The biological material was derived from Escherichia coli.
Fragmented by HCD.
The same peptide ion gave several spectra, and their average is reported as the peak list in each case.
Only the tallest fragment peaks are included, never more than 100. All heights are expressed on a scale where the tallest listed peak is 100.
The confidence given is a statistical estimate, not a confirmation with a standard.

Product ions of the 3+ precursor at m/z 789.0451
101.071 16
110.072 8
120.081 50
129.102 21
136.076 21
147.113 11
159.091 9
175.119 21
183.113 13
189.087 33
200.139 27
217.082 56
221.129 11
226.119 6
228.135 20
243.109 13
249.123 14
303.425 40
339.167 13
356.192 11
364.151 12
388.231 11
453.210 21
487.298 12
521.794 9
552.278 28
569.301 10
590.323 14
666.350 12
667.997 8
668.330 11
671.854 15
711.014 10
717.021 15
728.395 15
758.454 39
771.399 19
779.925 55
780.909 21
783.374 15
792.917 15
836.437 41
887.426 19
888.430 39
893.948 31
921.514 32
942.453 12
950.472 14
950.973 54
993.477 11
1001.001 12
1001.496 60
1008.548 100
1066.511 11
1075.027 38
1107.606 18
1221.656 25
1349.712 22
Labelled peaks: 110.072 imm. H, 120.081 imm. F, 136.076 imm. Y, 175.119 y1, 189.087 a2, 217.082 b2, 221.129 int. FT-CO, 249.123 int. FT, 364.151 b3, 521.794 y9++, 590.323 y10++, 667.997 y17+++, 668.330 y17+++ isotope, 671.854 y11++, 717.021 y18+++, 728.395 y12++, 783.374 prec-NH3+++, 792.917 y13++, 836.437 y14++, 893.948 y15++, 942.453 y16-NH3++, 950.973 y16++, 1001.496 y17++, 1066.511 y18-NH3++, 1075.027 y18++
Ranking:
#1 SEFTNDSELYHGN(deam)RVPFVPR (0.99)
Modifications: deamidation on N13
Calculated mass: 2364.1135 Da
Matched intensity: 45%
Order not fixed by the main ion series: S1-E2, G12-P19